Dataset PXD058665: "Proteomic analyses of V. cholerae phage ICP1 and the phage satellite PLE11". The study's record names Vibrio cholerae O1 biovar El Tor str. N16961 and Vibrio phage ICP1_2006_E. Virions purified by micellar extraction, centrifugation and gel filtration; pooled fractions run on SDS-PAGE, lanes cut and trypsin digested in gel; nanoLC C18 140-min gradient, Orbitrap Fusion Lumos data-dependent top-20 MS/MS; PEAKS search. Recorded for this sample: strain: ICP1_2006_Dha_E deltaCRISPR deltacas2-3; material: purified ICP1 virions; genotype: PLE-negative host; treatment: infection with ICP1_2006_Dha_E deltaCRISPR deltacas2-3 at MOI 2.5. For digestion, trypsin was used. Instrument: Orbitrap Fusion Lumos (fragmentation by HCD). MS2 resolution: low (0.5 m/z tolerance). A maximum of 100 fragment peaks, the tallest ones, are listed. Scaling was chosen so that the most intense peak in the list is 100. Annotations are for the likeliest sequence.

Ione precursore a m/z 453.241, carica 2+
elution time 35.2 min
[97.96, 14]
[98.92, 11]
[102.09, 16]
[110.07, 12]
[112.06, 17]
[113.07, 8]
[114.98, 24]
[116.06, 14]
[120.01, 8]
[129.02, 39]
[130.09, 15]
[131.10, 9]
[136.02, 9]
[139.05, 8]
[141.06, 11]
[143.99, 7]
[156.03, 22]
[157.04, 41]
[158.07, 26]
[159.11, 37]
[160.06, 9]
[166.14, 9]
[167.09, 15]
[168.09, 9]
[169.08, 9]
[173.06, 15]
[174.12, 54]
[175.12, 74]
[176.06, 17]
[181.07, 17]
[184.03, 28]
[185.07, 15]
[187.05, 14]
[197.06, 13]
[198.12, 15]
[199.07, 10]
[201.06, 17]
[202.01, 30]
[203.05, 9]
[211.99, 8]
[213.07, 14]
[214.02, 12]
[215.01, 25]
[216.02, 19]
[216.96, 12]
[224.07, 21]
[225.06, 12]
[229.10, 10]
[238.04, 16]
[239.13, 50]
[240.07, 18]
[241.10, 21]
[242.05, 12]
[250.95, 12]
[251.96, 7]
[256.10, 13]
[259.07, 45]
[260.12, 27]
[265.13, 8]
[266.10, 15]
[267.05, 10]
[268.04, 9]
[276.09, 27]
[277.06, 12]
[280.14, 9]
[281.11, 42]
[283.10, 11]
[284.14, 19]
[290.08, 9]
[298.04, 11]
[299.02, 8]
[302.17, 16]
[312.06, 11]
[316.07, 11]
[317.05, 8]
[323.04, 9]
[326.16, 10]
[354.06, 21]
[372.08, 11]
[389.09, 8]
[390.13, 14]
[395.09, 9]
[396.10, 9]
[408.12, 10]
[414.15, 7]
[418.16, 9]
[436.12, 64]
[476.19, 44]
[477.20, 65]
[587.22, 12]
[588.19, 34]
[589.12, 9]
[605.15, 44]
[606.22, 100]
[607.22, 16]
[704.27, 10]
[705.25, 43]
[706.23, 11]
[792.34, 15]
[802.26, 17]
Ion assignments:
175.12: y1 +R
276.09: y2 +T
389.09: y3 +I
476.19: y4 +S
239.13: y4²⁺
605.15: y5 +E
704.27: y6 +V
202.01: b2 +NS
157.04: y1-H2O
587.22: y5-H2O
184.03: b2-H2O
283.10: b3-H2O
284.14: b3-NH3
174.12: a2
Ranking:
1) NSVESITR [0.99]
Mods: none; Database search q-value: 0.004; Protein: Conserved structural protein (ORF84, F1D1A6); Order taken from the database: N1-S2